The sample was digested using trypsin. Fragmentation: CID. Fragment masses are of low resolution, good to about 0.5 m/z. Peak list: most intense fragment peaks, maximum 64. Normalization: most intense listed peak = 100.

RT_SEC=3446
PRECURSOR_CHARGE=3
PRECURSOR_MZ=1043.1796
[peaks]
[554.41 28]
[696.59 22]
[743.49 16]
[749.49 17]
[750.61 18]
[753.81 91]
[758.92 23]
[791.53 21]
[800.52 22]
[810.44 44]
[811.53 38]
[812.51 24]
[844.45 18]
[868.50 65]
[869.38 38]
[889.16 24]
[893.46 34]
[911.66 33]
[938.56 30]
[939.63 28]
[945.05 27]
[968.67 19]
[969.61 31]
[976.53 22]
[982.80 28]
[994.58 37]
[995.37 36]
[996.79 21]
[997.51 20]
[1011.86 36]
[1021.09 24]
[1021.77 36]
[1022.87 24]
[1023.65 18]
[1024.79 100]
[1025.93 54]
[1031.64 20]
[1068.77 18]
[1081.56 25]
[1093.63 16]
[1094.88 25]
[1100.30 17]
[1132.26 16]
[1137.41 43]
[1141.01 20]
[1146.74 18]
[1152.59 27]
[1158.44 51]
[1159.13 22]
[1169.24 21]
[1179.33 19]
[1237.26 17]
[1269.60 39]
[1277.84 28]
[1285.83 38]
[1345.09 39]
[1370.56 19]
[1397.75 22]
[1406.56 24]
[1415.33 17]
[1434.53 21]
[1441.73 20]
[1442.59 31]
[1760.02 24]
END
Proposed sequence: M[Oxidation]KNYTITVN[Deamidated]GNVYDVTVEEGAGGAAPAAAPK via the M+2 peak [very low, 35%]; M[Oxidation]KNYTITVNGN[Deamidated]VYDVTVEEGAGGAAPAAAPK via the M+2 peak [very low, 35%]; M[Oxidation]KN[Deamidated]YTITVNGNVYDVTVEEGAGGAAPAAAPK via the M+2 peak [very low, 10%]; M[Oxidation]KNYTITVNGNVYDVTVEEGAGGAAPAAAPK via the M+3 peak [very low, 5%]
Deamidation and a 13C precursor both add about 1 Da.
Observed mass: 3126.517 Da (M+2 peak)
Ion assignments (top candidate):
868.50 → b7
1158.44 → b21++
810.44 → y10
869.38 → b7 M+1
938.56 → y12
1277.84 → b25-H2O++
554.41 → y6
1094.88 → b19++
1021.09 → b18-H2O++
1406.56 → b28++
696.59 → y8
1441.73 → b29++
1370.56 → b27++
749.49 → b6-H2O or b13-H2O++